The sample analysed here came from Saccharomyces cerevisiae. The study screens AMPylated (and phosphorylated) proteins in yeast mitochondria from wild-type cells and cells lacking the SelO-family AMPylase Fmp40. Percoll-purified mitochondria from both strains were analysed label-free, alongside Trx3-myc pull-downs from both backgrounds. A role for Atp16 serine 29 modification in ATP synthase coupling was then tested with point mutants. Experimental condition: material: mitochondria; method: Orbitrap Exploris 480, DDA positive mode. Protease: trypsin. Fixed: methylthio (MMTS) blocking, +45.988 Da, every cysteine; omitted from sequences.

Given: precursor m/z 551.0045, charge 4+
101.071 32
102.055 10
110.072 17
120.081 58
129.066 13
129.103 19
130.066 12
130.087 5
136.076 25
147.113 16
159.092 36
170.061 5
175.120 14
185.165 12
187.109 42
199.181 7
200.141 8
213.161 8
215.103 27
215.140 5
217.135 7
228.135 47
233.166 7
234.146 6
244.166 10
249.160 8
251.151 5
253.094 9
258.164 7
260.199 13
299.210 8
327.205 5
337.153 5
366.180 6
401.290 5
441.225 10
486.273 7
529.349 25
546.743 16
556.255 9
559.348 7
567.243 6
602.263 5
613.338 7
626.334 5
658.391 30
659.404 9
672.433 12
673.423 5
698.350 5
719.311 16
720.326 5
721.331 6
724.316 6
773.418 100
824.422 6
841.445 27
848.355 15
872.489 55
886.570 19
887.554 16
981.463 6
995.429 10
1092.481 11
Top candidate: GAFIIHDPEEPFEYDHER 0.99
Taxon: Saccharomyces cerevisiae; Precursor neutral mass: 2199.989 Da; Residues whose order the peaks leave open: G1-A2, F3-I5, H6-D7, P8-E10, H16-E17
Fragment matches: 101.07: a2; 102.06: E immonium; 110.07: H immonium; 120.08: F immonium; 129.07: b2; 136.08: Y immonium; 175.12: y1; 366.18: internal IHD; 441.23: y3; 546.74: y8^2; 556.26: y4; 567.24: y13^3; 602.26: y9-18^2; 719.31: y5; 724.32: y11^2; 848.36: y6; 995.43: y7; 1092.48: y8